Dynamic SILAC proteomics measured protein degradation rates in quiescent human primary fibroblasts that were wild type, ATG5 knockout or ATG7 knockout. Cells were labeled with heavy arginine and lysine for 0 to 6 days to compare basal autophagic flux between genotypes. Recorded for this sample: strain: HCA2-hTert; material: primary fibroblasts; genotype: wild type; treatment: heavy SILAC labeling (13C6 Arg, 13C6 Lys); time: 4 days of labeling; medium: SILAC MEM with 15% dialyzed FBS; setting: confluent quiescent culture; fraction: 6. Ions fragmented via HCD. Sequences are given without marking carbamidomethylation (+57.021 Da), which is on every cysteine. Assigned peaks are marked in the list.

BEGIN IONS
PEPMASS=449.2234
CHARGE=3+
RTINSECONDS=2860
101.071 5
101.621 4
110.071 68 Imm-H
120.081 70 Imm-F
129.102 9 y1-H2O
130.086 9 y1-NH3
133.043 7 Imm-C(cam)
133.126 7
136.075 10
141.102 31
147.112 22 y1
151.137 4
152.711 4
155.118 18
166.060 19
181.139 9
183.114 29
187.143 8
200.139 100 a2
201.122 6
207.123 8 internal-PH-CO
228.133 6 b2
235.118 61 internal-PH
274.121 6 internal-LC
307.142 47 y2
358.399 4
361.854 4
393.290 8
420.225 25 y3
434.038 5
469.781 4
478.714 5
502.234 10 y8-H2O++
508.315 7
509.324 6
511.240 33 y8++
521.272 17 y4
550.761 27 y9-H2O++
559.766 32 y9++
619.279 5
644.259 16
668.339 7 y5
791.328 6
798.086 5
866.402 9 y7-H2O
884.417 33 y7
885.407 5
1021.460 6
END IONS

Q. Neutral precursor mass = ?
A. By the relation M = (m/z − 1.00728) × 3, M is 1344.648 Da.

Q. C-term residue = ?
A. Lysine [K].

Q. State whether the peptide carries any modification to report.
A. None.

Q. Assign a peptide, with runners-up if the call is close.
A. NLPHTDFTLCK, probability 99%

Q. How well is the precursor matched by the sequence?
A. Since the calculated m/z is 449.2238, the error works out to -0.9 ppm.

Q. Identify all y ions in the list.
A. y1, y2, y3, y4, y5, y7, y8 and y9.

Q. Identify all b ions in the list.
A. b2.